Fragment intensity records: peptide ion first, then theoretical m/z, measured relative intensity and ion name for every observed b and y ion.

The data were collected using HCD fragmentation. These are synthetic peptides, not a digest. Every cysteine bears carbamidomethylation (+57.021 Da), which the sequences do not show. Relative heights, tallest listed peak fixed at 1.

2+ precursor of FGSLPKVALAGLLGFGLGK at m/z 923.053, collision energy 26
> [147.113 0.071] y1
> [204.134 0.215] y2
> [292.129 0.186] b3
> [317.218 0.052] y3
> [374.240 0.153] y4
> [405.213 0.066] b4
> [521.308 0.073] y5
> [578.330 0.310] y6
> [630.361 0.052] b6
> [691.414 0.195] y7
> [720.951 1.000] y15(2+)
> [729.429 0.249] b7
> [764.948 0.167] b16(2+)
> [777.492 0.050] y16(2+)
> [804.498 0.047] y8
> [821.009 0.078] y17(2+)
> [861.519 0.291] y9
> [932.556 0.192] y10
> [984.588 0.193] b10
> [1041.609 0.094] b11
> [1045.641 0.198] y11
> [1116.678 0.344] y12
> [1215.746 0.161] y13
> [1267.777 0.181] b13
> [1440.894 0.426] y15

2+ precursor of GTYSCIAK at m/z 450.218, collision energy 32
> [147.113 0.269] y1
> [159.076 0.332] b2
> [218.150 0.254] y2
> [331.234 0.134] y3
> [371.184 0.182] y6(2+)
> [421.707 0.033] y7(2+)
> [491.265 0.245] y4
> [578.297 1.000] y5
> [741.360 0.973] y6

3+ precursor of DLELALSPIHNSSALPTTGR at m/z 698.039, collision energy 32
> [175.119 0.076] y1
> [229.118 0.701] b2
> [232.140 0.030] y2
> [266.148 0.136] y5(2+)
> [333.188 0.042] y3
> [358.161 0.664] b3
> [434.236 0.064] y4
> [471.245 0.201] b4
> [531.289 1.000] y5
> [542.282 0.221] b5
> [570.791 0.490] y11(2+)
> [627.333 0.046] y12(2+)
> [644.373 0.168] y6
> [675.860 0.633] y13(2+)
> [715.410 0.139] y7
> [719.376 0.560] y14(2+)
> [775.918 0.299] y15(2+)
> [802.442 0.200] y8
> [811.436 0.515] y16(2+)
> [867.979 0.366] y17(2+)
> [889.474 0.302] y9
> [932.500 0.113] y18(2+)
> [1003.517 0.396] y10
> [1140.576 0.247] y11
> [1253.660 0.039] y12
> [1350.712 0.121] y13
> [1437.745 0.040] y14
> [1448.738 0.041] b14

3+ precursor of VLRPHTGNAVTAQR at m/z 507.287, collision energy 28
> [175.119 0.053] y1
> [213.160 0.029] b2
> [238.135 0.022] y4(2+)
> [287.669 0.018] y5(2+)
> [302.190 0.127] b5(2+)
> [303.178 0.036] y2
> [352.714 0.179] b6(2+)
> [369.261 0.080] b3
> [374.215 0.134] y3
> [380.209 0.011] y7(2+)
> [381.224 0.148] b7(2+)
> [438.246 0.521] b8(2+)
> [459.244 0.046] y9(2+)
> [466.314 0.008] b4
> [473.764 0.961] b9(2+)
> [475.262 1.000] y4
> [523.299 0.237] b10(2+)
> [527.773 0.017] y10(2+)
> [573.823 0.048] b11(2+)
> [574.331 0.480] y5
> [576.299 0.063] y11(2+)
> [603.373 0.285] b5
> [609.341 0.016] b12(2+)
> [645.368 0.221] y6
> [654.350 0.209] y12(2+)
> [673.370 0.014] b13(2+)
> [704.420 0.016] b6
> [710.892 0.149] y13(2+)
> [759.411 0.162] y7
> [761.442 0.032] b7
> [816.432 0.191] y8
> [875.485 0.029] b8
> [917.480 0.054] y9
> [946.522 0.042] b9
> [1045.590 0.011] b10

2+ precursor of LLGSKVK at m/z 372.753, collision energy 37
> [147.113 0.517] y1
> [227.175 0.415] b2
> [246.181 0.456] y2
> [316.211 0.041] y6(2+)
> [374.276 0.159] y3
> [461.308 0.123] y4
> [518.330 1.000] y5
> [631.414 0.408] y6

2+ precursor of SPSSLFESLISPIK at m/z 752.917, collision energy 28
> [147.113 0.241] y1
> [185.092 0.290] b2
> [272.124 0.112] b3
> [357.250 0.241] y3
> [359.156 0.155] b4
> [444.282 0.492] y4
> [472.240 0.308] b5
> [619.309 0.117] b6
> [709.401 0.219] y13(2+)
> [757.482 0.209] y7
> [886.524 0.494] y8
> [948.467 0.118] b9
> [1033.593 1.000] y9
> [1061.551 0.156] b10
> [1146.677 0.166] y10
> [1233.709 0.150] y11
> [1320.741 0.248] y12

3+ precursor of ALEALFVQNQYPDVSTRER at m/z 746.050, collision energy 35
> [175.119 0.513] y1
> [185.128 0.666] b2
> [314.171 0.332] b3
> [374.209 0.069] y6(2+)
> [385.208 0.310] b4
> [480.249 0.149] y8(2+)
> [561.781 0.052] y9(2+)
> [625.810 0.067] y10(2+)
> [648.342 0.061] y5
> [682.831 0.228] y11(2+)
> [746.861 0.432] y12(2+)
> [796.395 0.470] y13(2+)
> [869.929 1.000] y14(2+)
> [926.471 0.426] y15(2+)
> [959.490 0.137] y8
> [961.990 0.455] y16(2+)
> [1026.511 0.321] y17(2+)

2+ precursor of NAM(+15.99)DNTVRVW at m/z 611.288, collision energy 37
> [186.087 0.176] b2
> [205.097 1.000] y1
> [304.166 0.106] y2
> [333.123 0.071] b3
> [460.267 0.463] y3
> [559.335 0.343] y4
> [660.383 0.367] y5
> [774.426 0.656] y6
> [889.453 0.877] y7
> [918.410 0.039] b8
> [1036.488 0.135] y8

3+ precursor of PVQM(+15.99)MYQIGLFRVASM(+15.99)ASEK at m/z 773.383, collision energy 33
> [147.113 0.579] y1
> [197.128 1.000] b2
> [276.155 0.148] y2
> [325.187 0.884] b3
> [363.187 0.277] y3
> [472.222 0.201] b4
> [581.260 0.060] y5
> [603.263 0.107] b5
> [656.340 0.545] y12(2+)
> [712.882 0.331] y13(2+)
> [776.911 0.437] y14(2+)
> [858.443 0.584] y15(2+)
> [923.963 0.411] y16(2+)
> [997.481 0.626] y17(2+)
> [1021.997 0.181] b18(2+)
> [1061.510 0.493] y18(2+)
> [1311.673 0.134] y12

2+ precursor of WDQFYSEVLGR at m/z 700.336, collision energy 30
> [175.119 0.100] y1
> [232.140 0.257] y2
> [302.114 0.239] b2
> [345.224 0.268] y3
> [412.219 0.024] y7(2+)
> [430.172 0.322] b3
> [444.293 0.233] y4
> [485.753 0.017] y8(2+)
> [549.783 0.021] y9(2+)
> [573.336 0.186] y5
> [577.241 0.084] b4
> [660.367 0.794] y6
> [740.304 0.022] b5
> [823.431 1.000] y7
> [970.499 0.637] y8
> [1098.558 0.317] y9
> [1213.585 0.334] y10

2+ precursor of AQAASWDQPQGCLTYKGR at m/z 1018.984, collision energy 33
> [175.119 0.030] y1
> [200.103 0.281] b2
> [232.140 0.141] y2
> [271.140 0.357] b3
> [342.177 0.065] b4
> [360.235 0.096] y3
> [429.209 0.035] b5
> [523.299 0.107] y4
> [590.301 0.063] y10(2+)
> [615.289 0.015] b6
> [624.346 0.111] y5
> [654.330 0.017] y11(2+)
> [711.843 0.017] y12(2+)
> [730.315 0.026] b7
> [737.430 0.069] y6
> [804.883 0.025] y13(2+)
> [848.399 0.038] y14(2+)
> [858.374 0.021] b8
> [883.918 0.030] y15(2+)
> [897.461 0.050] y7
> [919.436 0.051] y16(2+)
> [954.483 0.292] y8
> [1082.541 0.075] y9
> [1179.594 1.000] y10
> [1307.652 0.296] y11
> [1422.679 0.260] y12
> [1608.759 0.132] y13
> [1695.791 0.156] y14
> [1766.828 0.046] y15
> [1837.865 0.043] y16

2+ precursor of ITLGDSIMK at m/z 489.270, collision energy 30
> [147.113 0.144] y1
> [215.139 0.329] b2
> [278.153 0.127] y2
> [382.205 0.014] y7(2+)
> [391.237 0.032] y3
> [478.269 0.115] y4
> [587.304 0.011] b6
> [593.296 0.049] y5
> [650.318 0.583] y6
> [763.402 1.000] y7
> [864.450 0.663] y8

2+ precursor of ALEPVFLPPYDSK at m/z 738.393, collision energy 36
> [147.113 0.012] y1
> [185.128 0.189] b2
> [234.145 0.055] y2
> [314.171 0.018] b3
> [349.172 0.034] y3
> [353.674 0.011] y6(2+)
> [410.216 0.003] y7(2+)
> [411.224 0.009] b4
> [510.292 0.005] b5
> [512.235 0.021] y4
> [581.811 0.003] y10(2+)
> [609.288 0.140] y5
> [657.361 0.007] b6
> [706.341 1.000] y6
> [770.445 0.002] b7
> [819.425 0.071] y7
> [966.493 0.061] y8
> [1065.562 0.016] y9
> [1162.614 0.029] y10
> [1291.657 0.001] y11

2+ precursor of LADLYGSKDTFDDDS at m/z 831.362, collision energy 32
> [106.050 0.032] y1
> [185.128 0.200] b2
> [221.077 0.102] y2
> [300.155 1.000] b3
> [336.104 0.018] y3
> [413.239 0.098] b4
> [451.131 0.022] y4
> [515.204 0.005] y9(2+)
> [576.303 0.035] b5
> [598.199 0.018] y5
> [633.324 0.008] b6
> [699.247 0.013] y6
> [720.356 0.011] b7
> [721.328 0.002] b13(2+)
> [778.841 0.002] b14(2+)
> [814.274 0.007] y7
> [942.369 0.047] y8
> [963.478 0.025] b9
> [1029.401 0.106] y9
> [1064.526 0.032] b10
> [1086.422 0.226] y10
> [1211.594 0.017] b11
> [1249.485 0.178] y11
> [1326.621 0.031] b12
> [1362.570 0.029] y12
> [1441.648 0.020] b13
> [1477.597 0.037] y13
> [1548.634 0.010] y14